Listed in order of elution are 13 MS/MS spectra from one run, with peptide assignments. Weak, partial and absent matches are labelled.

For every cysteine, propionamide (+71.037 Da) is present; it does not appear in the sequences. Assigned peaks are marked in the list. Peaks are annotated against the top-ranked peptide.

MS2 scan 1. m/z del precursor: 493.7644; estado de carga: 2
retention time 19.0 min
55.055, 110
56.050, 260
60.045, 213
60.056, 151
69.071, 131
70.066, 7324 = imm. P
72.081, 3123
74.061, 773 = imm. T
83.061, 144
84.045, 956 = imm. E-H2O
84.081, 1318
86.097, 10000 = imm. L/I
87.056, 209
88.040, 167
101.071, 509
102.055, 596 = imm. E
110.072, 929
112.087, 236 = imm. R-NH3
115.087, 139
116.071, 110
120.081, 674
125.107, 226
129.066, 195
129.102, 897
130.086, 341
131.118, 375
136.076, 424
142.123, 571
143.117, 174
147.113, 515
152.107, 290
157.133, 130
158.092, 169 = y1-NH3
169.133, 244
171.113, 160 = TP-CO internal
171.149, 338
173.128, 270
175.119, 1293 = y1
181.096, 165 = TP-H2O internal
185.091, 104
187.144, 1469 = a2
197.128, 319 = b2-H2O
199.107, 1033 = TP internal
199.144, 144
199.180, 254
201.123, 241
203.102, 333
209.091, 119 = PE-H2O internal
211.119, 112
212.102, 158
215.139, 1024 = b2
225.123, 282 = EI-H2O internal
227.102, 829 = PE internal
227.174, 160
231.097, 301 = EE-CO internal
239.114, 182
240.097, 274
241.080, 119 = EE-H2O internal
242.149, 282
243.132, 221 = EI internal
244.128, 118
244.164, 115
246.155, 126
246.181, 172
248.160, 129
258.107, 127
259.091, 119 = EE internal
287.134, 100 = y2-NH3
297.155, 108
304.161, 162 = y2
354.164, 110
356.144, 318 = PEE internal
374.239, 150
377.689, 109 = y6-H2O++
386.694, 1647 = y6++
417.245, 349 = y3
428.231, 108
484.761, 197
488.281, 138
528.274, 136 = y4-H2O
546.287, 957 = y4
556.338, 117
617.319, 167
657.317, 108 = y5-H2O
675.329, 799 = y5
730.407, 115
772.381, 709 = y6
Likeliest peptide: LTPEEIER, 90%
Molecular formula: C42H71N11O16; Theoretical neutral mass: 985.5080 Da; Explained intensity: 65%

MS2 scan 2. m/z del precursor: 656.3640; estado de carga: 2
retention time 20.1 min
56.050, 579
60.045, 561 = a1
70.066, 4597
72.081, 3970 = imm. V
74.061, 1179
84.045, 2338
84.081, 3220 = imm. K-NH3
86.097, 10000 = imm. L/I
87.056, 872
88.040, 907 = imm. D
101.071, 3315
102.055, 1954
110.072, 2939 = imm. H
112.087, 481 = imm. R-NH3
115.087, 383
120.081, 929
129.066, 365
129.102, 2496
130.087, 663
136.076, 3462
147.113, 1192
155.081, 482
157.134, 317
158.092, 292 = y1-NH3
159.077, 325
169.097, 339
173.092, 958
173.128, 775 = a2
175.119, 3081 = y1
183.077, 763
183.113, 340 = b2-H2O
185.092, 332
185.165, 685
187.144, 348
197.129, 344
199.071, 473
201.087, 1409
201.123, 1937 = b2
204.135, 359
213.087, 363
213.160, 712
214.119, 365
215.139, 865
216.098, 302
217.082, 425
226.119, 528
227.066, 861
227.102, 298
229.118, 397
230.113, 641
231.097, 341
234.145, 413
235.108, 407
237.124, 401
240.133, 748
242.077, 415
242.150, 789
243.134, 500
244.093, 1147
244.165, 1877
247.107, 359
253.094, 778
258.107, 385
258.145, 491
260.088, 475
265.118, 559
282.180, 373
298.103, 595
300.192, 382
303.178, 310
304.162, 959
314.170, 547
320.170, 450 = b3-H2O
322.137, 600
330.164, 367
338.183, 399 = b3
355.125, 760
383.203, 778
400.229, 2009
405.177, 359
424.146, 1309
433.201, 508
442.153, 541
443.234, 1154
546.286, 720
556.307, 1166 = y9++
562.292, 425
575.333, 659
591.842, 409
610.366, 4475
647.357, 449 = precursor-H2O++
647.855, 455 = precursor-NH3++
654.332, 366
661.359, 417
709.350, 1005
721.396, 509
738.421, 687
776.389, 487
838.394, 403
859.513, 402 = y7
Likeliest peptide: SLHDALCVVKR, 90%
Molecular formula: C56H98N18O16S; Theoretical neutral mass: 1310.7129 Da; Explained intensity: 31%; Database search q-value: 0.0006

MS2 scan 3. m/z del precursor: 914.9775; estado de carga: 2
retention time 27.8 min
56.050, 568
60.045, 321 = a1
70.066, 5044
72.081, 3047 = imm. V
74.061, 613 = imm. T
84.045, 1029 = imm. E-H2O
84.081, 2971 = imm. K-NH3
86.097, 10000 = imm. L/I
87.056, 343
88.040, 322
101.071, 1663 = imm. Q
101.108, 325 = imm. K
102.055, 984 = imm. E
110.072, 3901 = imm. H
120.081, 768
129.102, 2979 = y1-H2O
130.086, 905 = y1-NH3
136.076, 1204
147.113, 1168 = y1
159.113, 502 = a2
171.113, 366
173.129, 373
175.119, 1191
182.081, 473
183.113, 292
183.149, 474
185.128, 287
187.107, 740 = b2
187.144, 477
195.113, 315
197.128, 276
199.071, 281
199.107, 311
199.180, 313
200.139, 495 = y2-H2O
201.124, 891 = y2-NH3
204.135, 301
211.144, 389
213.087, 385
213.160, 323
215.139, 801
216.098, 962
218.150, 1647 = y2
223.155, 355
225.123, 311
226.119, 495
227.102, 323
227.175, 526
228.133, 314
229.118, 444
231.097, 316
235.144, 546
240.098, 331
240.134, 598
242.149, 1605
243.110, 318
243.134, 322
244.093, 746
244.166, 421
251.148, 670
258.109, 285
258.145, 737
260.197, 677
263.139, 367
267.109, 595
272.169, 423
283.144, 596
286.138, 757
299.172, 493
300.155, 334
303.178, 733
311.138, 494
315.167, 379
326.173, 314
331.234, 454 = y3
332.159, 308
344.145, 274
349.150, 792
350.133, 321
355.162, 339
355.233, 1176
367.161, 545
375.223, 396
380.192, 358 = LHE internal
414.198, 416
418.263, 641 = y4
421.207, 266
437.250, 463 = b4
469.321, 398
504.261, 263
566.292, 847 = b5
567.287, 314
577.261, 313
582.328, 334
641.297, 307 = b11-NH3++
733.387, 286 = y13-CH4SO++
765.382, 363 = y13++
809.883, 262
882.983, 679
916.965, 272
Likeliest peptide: SVLHEVM[+15.9949]EQQTLSIAK, 99%
Molecular formula: C78H133N21O27S; Theoretical neutral mass: 1827.9400 Da; Explained intensity: 48%; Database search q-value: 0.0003

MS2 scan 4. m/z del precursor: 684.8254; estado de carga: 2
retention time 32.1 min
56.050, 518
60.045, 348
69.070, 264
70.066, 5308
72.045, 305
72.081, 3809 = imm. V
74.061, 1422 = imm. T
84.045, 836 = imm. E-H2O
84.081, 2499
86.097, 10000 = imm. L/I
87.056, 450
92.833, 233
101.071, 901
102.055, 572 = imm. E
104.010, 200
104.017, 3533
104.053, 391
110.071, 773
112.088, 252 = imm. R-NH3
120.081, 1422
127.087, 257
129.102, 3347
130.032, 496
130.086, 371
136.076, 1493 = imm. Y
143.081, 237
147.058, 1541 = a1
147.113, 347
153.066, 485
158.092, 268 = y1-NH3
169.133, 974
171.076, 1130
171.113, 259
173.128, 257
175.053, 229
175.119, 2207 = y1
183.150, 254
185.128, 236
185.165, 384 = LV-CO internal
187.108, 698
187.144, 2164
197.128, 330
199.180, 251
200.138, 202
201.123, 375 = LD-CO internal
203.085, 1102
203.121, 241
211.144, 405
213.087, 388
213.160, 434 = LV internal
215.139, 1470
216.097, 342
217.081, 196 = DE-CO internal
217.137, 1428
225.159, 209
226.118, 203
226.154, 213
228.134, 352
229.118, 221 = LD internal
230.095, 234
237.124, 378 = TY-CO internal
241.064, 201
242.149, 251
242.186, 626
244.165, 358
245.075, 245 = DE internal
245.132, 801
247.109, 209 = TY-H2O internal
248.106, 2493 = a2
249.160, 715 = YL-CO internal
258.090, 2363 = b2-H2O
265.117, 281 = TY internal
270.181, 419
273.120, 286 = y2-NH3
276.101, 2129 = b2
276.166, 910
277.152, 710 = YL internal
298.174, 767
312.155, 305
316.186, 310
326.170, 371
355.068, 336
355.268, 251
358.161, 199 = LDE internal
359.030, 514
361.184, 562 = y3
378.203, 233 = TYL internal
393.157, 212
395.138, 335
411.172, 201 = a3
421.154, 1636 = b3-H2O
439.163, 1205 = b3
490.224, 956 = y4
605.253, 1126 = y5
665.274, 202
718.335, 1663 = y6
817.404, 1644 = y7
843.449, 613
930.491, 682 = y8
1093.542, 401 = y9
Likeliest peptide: CTYLVLDEADR, 99%
Molecular formula: C58H93N15O21S; Theoretical neutral mass: 1367.6391 Da; Explained intensity: 50%; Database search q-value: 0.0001

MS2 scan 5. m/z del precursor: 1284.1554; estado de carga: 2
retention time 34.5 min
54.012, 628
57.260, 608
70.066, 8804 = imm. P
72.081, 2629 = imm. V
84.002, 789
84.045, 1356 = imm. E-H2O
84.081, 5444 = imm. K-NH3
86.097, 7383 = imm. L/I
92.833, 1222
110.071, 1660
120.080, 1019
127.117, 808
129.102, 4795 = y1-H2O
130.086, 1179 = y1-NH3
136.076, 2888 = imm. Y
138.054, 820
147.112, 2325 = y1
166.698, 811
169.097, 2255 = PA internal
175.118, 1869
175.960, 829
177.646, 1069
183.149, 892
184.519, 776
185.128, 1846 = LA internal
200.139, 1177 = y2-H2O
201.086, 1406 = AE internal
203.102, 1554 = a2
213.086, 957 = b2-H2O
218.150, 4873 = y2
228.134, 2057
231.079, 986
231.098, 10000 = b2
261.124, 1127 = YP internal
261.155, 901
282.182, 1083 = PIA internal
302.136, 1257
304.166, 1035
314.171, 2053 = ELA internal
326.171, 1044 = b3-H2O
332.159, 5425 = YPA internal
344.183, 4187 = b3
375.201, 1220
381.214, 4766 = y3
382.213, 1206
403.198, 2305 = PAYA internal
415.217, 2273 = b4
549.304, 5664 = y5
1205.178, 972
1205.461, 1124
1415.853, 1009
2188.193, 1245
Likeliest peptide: TELAEPIAIRPTSETVM[+15.9949]YPAYAK, 90%
Molecular formula: C115H183N27O37S; Theoretical neutral mass: 2566.2989 Da; Explained intensity: 77%; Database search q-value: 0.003

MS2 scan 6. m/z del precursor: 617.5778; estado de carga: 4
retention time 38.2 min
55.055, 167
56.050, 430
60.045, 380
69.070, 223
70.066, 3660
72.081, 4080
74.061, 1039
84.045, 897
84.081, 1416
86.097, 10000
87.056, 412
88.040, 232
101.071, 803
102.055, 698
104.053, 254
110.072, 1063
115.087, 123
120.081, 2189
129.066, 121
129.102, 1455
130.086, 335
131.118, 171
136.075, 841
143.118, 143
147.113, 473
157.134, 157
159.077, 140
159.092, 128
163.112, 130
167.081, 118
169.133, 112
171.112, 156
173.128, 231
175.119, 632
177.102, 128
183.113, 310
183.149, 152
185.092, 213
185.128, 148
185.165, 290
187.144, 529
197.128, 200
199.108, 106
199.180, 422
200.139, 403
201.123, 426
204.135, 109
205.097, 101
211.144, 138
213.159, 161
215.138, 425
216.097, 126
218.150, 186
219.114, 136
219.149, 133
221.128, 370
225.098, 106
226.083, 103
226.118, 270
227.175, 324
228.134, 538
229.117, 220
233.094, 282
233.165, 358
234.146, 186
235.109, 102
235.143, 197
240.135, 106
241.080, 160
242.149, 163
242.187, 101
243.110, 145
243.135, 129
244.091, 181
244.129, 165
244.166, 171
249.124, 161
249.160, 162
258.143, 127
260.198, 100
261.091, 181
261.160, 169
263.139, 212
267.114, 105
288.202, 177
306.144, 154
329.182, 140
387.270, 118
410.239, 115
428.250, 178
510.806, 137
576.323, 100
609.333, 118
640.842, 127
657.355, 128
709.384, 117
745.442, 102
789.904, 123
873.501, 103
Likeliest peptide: no confident match

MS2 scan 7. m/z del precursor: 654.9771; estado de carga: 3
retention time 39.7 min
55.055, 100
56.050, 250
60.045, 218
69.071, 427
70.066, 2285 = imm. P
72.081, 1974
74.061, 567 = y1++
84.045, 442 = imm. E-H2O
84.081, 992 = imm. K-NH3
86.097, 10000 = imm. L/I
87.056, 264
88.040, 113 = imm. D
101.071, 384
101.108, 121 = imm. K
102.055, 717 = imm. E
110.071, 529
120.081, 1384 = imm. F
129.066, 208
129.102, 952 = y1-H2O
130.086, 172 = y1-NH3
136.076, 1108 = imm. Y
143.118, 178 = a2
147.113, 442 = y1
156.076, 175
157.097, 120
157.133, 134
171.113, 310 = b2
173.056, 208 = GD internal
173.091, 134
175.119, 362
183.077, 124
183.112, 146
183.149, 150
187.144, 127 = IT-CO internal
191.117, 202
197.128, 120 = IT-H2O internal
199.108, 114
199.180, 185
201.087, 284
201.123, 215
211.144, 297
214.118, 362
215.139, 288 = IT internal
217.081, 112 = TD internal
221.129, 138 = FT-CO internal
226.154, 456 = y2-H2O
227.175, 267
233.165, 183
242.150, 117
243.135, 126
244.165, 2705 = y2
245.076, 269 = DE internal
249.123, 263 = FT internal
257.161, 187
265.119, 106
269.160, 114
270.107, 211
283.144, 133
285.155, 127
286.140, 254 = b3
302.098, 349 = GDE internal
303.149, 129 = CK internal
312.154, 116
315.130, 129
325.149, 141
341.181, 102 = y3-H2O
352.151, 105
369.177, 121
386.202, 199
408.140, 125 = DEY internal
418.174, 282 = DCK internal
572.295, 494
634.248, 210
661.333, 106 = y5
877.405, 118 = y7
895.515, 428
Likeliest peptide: IGDEYFTFITDCKDPK, 90%
Molecular formula: C89H131N19O29S; Theoretical neutral mass: 1961.9081 Da; Explained intensity: 70%; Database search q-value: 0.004

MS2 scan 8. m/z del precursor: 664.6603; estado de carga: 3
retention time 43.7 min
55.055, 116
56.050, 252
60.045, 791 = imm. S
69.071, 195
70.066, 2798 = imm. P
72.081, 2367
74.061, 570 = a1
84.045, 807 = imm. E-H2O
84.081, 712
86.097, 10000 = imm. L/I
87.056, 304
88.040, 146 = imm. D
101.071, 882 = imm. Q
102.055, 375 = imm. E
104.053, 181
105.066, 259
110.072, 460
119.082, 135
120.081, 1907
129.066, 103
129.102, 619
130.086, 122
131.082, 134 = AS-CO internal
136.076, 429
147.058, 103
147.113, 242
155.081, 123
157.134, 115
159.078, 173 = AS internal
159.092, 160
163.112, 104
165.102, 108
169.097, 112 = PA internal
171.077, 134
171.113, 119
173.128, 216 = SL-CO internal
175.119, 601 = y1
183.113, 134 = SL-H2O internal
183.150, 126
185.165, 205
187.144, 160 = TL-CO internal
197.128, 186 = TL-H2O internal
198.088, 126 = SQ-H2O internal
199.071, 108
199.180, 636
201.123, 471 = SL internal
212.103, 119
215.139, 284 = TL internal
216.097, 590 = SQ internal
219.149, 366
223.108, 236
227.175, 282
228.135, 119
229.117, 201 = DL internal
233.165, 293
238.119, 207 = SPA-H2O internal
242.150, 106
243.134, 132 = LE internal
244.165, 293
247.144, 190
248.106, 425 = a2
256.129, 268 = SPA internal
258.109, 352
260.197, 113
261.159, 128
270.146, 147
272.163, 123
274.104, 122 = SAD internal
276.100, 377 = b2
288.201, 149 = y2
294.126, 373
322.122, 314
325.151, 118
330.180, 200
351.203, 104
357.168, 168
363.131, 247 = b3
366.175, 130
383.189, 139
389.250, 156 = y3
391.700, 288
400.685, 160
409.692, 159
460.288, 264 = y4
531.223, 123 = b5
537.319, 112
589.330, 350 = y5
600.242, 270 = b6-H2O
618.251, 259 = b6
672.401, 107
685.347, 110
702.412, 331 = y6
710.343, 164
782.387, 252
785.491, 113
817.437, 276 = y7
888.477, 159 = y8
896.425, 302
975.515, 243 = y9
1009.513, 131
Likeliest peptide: TCSPASLSQASADLEATLR, 99%
Molecular formula: C81H138N24O32S; Theoretical neutral mass: 1990.9630 Da; Explained intensity: 59%; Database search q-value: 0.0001

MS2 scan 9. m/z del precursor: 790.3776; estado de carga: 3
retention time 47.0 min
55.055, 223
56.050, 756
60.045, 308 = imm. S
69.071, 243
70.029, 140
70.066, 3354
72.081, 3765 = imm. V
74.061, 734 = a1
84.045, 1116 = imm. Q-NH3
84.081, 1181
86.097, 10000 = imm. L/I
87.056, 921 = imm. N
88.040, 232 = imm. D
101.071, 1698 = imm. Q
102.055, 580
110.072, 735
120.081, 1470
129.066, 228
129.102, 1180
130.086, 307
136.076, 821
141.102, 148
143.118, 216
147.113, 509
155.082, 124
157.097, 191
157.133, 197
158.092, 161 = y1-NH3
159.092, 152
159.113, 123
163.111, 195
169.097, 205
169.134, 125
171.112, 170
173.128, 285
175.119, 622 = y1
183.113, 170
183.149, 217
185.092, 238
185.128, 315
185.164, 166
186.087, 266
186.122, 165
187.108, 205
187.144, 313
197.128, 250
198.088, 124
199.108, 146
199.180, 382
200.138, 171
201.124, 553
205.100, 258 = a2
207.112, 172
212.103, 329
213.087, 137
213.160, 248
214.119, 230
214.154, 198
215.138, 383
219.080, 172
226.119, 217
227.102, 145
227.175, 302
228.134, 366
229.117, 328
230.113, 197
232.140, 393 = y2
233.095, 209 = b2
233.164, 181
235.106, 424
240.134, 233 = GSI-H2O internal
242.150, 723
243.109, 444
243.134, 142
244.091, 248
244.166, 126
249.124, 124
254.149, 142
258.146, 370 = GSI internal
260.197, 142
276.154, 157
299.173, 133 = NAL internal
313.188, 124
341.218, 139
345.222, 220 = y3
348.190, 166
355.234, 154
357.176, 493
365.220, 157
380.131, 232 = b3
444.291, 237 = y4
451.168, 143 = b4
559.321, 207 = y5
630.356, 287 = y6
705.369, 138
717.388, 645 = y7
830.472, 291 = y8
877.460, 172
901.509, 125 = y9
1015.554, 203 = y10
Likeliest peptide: TMM[+15.9949]ACGGSIQTSVNALSADVLGR, 90% or TM[+15.9949]MACGGSIQTSVNALSADVLGR, 5%
The site of the modification is ambiguous.
Molecular formula: C95H165N29O35S3; Theoretical neutral mass: 2368.1185 Da; Explained intensity: 48%; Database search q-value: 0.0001

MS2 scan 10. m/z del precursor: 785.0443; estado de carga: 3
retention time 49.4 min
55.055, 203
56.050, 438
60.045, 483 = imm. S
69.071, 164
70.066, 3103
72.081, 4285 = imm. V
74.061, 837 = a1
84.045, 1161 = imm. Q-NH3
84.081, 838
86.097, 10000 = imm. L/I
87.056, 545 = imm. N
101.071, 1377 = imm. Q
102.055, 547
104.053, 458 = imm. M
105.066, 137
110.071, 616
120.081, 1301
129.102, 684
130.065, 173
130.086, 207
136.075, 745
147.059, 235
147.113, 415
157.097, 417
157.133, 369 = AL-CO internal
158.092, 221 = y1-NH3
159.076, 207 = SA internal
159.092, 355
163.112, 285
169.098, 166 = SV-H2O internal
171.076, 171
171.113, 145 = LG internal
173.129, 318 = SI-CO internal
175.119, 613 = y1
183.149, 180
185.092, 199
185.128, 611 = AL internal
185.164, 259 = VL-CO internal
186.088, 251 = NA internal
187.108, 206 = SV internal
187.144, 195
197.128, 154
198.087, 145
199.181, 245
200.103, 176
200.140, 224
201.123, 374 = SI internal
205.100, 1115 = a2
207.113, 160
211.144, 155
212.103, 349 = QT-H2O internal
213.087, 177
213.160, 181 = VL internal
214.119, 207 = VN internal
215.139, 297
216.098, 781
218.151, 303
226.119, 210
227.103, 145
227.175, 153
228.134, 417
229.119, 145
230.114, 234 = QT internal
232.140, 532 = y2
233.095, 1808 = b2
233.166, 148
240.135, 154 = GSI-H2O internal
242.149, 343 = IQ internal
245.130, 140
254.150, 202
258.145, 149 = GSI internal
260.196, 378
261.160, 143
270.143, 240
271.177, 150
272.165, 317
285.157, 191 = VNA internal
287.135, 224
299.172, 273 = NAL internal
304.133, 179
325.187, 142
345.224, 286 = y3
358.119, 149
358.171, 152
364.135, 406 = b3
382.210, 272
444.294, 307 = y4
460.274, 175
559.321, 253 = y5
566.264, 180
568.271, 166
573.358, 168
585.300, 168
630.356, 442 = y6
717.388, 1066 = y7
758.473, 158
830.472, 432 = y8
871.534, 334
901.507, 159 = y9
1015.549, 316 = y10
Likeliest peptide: TMMACGGSIQTSVNALSADVLGR, 99%
Molecular formula: C95H165N29O34S3; Theoretical neutral mass: 2352.1236 Da; Explained intensity: 62%; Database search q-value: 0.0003

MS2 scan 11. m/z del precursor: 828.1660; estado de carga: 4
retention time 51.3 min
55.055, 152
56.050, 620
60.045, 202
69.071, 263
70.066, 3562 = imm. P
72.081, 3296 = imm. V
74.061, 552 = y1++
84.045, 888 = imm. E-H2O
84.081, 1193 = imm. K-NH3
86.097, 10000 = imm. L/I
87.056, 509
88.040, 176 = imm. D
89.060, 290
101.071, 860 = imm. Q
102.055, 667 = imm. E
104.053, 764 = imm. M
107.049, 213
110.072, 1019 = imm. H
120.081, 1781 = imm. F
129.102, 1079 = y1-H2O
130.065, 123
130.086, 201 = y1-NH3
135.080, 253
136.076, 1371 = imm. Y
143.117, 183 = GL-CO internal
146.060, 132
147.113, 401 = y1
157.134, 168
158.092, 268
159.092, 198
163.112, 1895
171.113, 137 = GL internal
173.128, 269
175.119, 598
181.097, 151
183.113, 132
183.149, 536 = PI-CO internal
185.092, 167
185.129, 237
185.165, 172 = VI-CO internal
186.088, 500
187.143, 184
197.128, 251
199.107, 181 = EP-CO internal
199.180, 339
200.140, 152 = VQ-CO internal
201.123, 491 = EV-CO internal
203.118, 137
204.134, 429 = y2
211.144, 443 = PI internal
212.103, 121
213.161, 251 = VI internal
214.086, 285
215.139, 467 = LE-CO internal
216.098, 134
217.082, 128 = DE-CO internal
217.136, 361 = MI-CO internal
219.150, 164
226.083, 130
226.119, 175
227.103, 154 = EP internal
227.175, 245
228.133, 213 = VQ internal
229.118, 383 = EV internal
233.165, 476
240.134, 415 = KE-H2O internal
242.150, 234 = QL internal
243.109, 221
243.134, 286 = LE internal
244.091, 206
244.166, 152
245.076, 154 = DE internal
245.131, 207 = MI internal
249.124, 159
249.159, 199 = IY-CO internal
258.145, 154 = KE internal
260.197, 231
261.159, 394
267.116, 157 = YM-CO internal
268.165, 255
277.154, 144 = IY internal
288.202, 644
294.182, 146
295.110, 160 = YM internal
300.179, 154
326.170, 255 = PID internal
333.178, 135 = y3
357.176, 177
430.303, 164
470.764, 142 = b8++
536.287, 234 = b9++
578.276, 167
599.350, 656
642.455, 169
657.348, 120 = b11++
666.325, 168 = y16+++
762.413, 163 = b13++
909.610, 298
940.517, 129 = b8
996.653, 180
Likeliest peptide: KHGLEVIYMIEPIDEYCVQQLKEFEGK, 90%
Molecular formula: C150H233N35O45S2; Theoretical neutral mass: 3308.6461 Da; Explained intensity: 71%; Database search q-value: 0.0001

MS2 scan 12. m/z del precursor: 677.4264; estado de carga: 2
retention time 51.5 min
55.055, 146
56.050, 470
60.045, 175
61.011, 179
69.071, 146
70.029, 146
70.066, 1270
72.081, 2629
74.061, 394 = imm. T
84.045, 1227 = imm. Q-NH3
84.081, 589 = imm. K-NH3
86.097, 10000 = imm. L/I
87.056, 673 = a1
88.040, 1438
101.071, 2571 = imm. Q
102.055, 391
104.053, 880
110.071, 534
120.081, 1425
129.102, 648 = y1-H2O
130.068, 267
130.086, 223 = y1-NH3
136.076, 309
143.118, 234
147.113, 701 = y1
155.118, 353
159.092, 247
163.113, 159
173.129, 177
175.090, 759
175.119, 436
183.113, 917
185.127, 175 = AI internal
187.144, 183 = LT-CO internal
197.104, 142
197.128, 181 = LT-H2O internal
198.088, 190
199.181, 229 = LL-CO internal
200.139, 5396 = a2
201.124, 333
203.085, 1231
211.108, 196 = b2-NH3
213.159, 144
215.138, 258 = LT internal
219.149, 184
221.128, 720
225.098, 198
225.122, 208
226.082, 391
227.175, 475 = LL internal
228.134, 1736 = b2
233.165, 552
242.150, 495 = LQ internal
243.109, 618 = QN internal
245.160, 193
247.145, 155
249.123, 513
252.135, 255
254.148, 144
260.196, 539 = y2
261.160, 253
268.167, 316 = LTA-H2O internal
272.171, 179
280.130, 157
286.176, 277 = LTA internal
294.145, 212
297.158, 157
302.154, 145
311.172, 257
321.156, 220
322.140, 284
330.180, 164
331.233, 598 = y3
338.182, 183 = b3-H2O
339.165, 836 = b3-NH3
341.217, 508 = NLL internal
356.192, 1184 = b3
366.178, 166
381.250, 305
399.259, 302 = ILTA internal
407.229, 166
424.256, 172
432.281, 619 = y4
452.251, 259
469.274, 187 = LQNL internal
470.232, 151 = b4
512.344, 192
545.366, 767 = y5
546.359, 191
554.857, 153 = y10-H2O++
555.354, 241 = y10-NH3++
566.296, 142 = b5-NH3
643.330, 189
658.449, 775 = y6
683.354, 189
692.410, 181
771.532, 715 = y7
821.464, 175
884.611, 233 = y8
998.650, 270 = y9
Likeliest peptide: NLQNLLILTAIK, 99%
Molecular formula: C62H112N16O17; Theoretical neutral mass: 1352.8391 Da; Explained intensity: 61%; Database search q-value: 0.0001

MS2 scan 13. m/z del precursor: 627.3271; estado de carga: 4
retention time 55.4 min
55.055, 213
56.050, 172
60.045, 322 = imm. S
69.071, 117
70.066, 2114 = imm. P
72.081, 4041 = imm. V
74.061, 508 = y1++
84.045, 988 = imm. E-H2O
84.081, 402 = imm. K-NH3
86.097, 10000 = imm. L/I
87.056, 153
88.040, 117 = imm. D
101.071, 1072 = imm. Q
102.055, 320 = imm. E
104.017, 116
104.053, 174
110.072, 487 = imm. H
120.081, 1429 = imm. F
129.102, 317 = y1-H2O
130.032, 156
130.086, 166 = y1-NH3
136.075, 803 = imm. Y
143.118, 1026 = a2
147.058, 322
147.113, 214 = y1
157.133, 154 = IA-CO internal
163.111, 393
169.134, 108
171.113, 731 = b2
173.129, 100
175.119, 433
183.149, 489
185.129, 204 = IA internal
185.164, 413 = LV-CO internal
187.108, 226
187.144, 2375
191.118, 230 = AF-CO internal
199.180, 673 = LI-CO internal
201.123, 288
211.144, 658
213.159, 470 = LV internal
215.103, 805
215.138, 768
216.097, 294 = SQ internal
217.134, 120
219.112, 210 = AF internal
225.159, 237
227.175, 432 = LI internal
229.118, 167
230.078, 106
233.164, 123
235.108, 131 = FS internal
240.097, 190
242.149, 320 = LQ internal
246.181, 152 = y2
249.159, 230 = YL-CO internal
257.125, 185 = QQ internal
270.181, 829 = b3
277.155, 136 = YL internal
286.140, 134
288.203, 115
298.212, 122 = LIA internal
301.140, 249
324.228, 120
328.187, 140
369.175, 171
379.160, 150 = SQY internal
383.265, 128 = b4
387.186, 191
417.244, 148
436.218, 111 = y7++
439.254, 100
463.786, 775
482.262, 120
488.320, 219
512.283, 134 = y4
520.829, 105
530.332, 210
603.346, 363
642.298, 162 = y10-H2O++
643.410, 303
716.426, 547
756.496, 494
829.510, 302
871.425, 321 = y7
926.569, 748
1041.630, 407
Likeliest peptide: GLVLIAFSQYLQQCPFDEHVK, 90%
Molecular formula: C116H176N28O32S; Theoretical neutral mass: 2505.2726 Da; Explained intensity: 68%; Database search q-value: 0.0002
Likely interfering peptide: VDLPLIDSLIR/2 at m/z 627.38, with 175.119 y1; 215.103 b2; 288.203 y2; 328.187 b3; 488.320 y4; 603.346 y5; 716.426 y6; 829.510 y7; 926.569 y8

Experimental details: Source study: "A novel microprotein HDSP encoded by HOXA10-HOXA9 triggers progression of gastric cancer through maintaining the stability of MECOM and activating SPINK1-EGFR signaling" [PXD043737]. Sample organism: Homo sapiens. Proteins were separated by SDS-PAGE, and the band at the HDSP molecular weight or the anti-Flag immunoprecipitates were digested in-gel with trypsin. Analysis was nano-LC-MS/MS on a Q Exactive with a Mascot search against UniProt human. The peptides result from digestion with trypsin. Acquisition details: instrument Q Exactive HF, fragmentation HCD.